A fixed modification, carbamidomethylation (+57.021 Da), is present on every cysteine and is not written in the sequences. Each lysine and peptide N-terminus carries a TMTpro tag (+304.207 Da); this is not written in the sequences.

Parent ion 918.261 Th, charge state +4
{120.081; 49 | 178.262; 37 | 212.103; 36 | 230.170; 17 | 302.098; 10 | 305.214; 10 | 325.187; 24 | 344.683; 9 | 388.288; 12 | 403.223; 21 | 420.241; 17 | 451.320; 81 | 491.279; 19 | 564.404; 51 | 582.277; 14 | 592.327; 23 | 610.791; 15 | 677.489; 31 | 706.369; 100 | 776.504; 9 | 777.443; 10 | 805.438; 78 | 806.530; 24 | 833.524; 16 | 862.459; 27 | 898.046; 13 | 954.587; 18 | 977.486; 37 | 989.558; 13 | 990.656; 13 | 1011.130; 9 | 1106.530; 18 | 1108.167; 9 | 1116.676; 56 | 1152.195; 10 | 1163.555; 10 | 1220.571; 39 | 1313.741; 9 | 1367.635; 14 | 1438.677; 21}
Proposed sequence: DATNVGDEGGFAPNILENKEALELLK
P(correct): 99%
Competing matches: none
Elemental formula: C144[13C]21H268N34[15N]6O52 | Monoisotopic mass: 3669.0083 Da | Share of listed intensity explained: 86% | Bonds covered: 22 of 25 | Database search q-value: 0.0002 | Protein: Alpha-enolase (Eno1, P17182) | Protein positions: 203-228 | Taxon: Mus musculus | Measured neutral mass: 3669.015 Da | Residues whose order the peaks leave open: P13-N14, K19-E20, A21-L22
Peak identities: 451.32 y1, 564.40 y2, 677.49 y3, 806.53 y4, 990.66 y6, 776.50 y8^2+, 833.52 y9^2+, 898.05 y10^2+, 954.59 y11^2+, 1011.13 y12^2+, 1116.68 y14^2+, 1152.20 y15^2+, 420.24 b1, 491.28 b2, 592.33 b3, 706.37 b4, 805.44 b5, 862.46 b6, 977.49 b7, 1106.53 b8, 1163.56 b9, 1220.57 b10, 1367.64 b11, 1438.68 b12, 1108.17 y14-NH3^2+, 777.44 a5, 212.10 int PN, 302.10 int GDE, 325.19 int PNI, 120.08 Imm-F, 305.21 intact tag

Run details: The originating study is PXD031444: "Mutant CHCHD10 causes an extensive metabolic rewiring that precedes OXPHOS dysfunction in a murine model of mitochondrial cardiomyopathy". Organism: Mus musculus. The study asks how mutant CHCHD10 drives metabolic rewiring and the mitochondrial integrated stress response in the heart before bioenergetic failure. Heart tissue from CHCHD10 knock-in mutant mice and wild-type controls was profiled by proteomics. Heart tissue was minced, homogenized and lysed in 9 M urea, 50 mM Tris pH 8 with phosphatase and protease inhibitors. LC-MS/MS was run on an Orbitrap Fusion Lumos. Recorded for this sample: material: heart. Proteolysis: trypsin. Measured on Orbitrap Fusion Lumos (HCD).